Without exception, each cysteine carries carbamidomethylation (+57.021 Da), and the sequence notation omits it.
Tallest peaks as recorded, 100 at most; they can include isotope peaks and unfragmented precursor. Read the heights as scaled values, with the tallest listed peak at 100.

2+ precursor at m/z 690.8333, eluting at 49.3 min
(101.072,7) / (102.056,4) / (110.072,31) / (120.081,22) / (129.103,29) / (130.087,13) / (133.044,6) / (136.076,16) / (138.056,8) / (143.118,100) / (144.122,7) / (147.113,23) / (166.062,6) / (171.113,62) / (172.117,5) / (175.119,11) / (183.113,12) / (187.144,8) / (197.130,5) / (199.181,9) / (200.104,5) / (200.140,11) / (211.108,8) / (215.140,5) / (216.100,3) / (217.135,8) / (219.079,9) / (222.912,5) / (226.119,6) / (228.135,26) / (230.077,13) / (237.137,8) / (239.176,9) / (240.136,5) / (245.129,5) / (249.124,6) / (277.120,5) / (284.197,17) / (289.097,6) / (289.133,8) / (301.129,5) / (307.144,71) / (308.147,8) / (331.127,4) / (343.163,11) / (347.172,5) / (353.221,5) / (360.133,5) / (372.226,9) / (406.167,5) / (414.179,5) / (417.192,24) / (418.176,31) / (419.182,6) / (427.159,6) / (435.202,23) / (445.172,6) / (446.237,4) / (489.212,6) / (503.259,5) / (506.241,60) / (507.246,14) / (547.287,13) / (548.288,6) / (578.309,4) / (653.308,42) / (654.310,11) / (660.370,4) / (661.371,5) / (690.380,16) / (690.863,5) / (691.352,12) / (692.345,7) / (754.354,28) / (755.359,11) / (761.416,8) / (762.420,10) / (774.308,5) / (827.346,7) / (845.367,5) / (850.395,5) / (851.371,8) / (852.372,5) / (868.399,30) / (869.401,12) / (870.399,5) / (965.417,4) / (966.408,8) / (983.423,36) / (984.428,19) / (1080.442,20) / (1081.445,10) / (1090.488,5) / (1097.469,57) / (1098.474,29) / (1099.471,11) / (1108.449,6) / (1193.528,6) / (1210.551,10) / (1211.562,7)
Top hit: GLLNDNTFAQCK
Est. probability: 99%
Theoretical neutral mass: 1379.6503 Da | Error: +1.2 ppm | Share of listed intensity explained: 74% | Protein match: D-3-phosphoglycerate dehydrogenase (PHGDH, O43175) | Protein positions: 215-226 | Species: Homo sapiens | Measured neutral mass: 1379.652 Da | Stretches of unproven order: G1-L2
Peak annotations: 147.11 is y1+; 307.14 is y2+; 435.20 is y3+; 506.24 is y4+; 653.31 is y5+; 754.35 is y6+; 868.40 is y7+; 983.42 is y8+; 1097.47 is y9+; 1210.55 is y10+; 171.11 is b2+; 284.20 is b3+; 129.10 is y1-H2O+; 130.09 is y1-NH3+; 289.13 is y2-H2O+; 417.19 is y3-H2O+; 418.18 is y3-NH3+; 489.21 is y4-NH3+; 850.40 is y7-H2O+; 851.37 is y7-NH3+; 965.42 is y8-H2O+; 966.41 is y8-NH3+; 1080.44 is y9-NH3+; 1193.53 is y10-NH3+; 143.12 is a2+; 200.10 is int(AQ); 200.14 is int(LN-CO); 216.10 is int(NT); 228.14 is int(LN); 230.08 is int(ND); 249.12 is int(TF); 289.10 is int(QC); 331.13 is int(DNT); 343.16 is int(LND); 347.17 is int(FAQ); 360.13 is int(AQC); 101.07 is immonium Q; 120.08 is immonium F; 133.04 is immonium C(cam); 144.12 is a2+ isotope; 172.12 is b2+ isotope; 308.15 is y2+ isotope; 419.18 is y3-NH3+ isotope; 507.25 is y4+ isotope; 654.31 is y5+ isotope; 755.36 is y6+ isotope; 852.37 is y7-NH3+ isotope; 869.40 is y7+ isotope; 870.40 is y7+ 2nd isotope; 984.43 is y8+ isotope; 1081.45 is y9-NH3+ isotope; 1098.47 is y9+ isotope; 1099.47 is y9+ 2nd isotope; 1211.56 is y10+ isotope

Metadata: Material from Homo sapiens was analysed. The sample: material: liver tissue; method: LC-MS/MS, Q Exactive HF. The fragmentation method was HCD.